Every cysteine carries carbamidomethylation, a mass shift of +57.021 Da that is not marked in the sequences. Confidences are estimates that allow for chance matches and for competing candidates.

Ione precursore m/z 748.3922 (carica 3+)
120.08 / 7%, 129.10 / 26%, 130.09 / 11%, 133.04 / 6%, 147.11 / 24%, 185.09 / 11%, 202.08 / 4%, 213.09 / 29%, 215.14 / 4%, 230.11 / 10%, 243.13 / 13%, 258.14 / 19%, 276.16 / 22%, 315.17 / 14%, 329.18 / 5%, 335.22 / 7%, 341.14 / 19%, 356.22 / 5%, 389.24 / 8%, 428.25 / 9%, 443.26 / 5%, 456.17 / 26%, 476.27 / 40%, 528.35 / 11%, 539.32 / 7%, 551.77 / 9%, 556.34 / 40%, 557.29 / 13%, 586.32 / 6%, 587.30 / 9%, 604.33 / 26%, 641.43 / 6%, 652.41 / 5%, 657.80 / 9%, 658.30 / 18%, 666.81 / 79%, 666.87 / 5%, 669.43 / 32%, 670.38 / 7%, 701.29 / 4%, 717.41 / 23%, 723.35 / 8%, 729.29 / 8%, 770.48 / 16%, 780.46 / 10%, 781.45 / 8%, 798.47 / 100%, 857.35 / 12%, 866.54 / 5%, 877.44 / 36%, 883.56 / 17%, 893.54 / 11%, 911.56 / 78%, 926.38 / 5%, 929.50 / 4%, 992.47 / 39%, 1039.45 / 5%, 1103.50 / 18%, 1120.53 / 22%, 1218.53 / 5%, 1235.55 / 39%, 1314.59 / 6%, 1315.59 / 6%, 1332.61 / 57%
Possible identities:
- KLSNILEIPDQDCLQSIEK, 0.99
Mods: only the fixed ones; Chemical formula: C96H163N25O34S; Calculated mass: 2242.1515 Da; Intensity explained: 93%; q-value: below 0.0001; Order not fixed by the main ion series: K1-N4
Matched peaks:
120.08 / 7% <?>, 129.10 / 26% <y(1)-18>, 130.09 / 11% <y(1)-17>, 133.04 / 6% <imm(C(cam))>, 147.11 / 24% <y(1)>, 185.09 / 11% <int(PD-28)>, 202.08 / 4% <int(SN)>, 213.09 / 29% <int(PD)>, 215.14 / 4% <int(LE-28)>, 230.11 / 10% <?>, 243.13 / 13% <int(LE)>, 258.14 / 19% <y(2)-18>, 276.16 / 22% <y(2)>, 315.17 / 14% <int(LSN)>, 329.18 / 5% <int(LQS)>, 335.22 / 7% <b(6)^2>, 341.14 / 19% <int(PDQ)>, 356.22 / 5% <int(ILE)>, 389.24 / 8% <y(3)>, 428.25 / 9% <int(LSNI)>, 443.26 / 5% <b(4)>, 456.17 / 26% <int(PDQD)>, 476.27 / 40% <y(4)>, 528.35 / 11% <a(5)>, 539.32 / 7% <b(5)-17>, 551.77 / 9% <y(9)-18^2>, 556.34 / 40% <b(5)>, 557.29 / 13% <?>, 586.32 / 6% <y(5)-18>, 587.30 / 9% <y(5)-17>, 604.33 / 26% <y(5)>, 641.43 / 6% <a(6)>, 652.41 / 5% <b(6)-17>, 657.80 / 9% <y(11)-18^2>, 658.30 / 18% <y(11)-17^2>, 666.81 / 79% <y(11)^2>, 666.87 / 5% <?>, 669.43 / 32% <b(6)>, 670.38 / 7% <?>, 701.29 / 4% <?>, 717.41 / 23% <y(6)>, 723.35 / 8% <y(12)^2>, 729.29 / 8% <int(PDQDCL)>, 770.48 / 16% <a(7)>, 780.46 / 10% <b(7)-18>, 781.45 / 8% <b(7)-17>, 798.47 / 100% <b(7)>, 857.35 / 12% <?>, 866.54 / 5% <?>, 877.44 / 36% <y(7)>, 883.56 / 17% <a(8)>, 893.54 / 11% <b(8)-18>, 911.56 / 78% <b(8)>, 926.38 / 5% <?>, 929.50 / 4% <?>, 992.47 / 39% <y(8)>, 1039.45 / 5% <?>, 1103.50 / 18% <y(9)-17>, 1120.53 / 22% <y(9)>, 1218.53 / 5% <y(10)-17>, 1235.55 / 39% <y(10)>, 1314.59 / 6% <y(11)-18>, 1315.59 / 6% <y(11)-17>, 1332.61 / 57% <y(11)>

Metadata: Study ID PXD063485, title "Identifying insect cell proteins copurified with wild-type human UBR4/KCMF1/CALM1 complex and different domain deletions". Biological source: Trichoplusia ni. Conditions of this sample: strain: High Five cells; material: purified recombinant human UBR4/KCMF1/CALM1 complex with copurified insect proteins; extract: HisTrap affinity and size-exclusion purification. The digestion used trypsin. Note that the data were acquired on Orbitrap Exploris 480 with HCD fragmentation.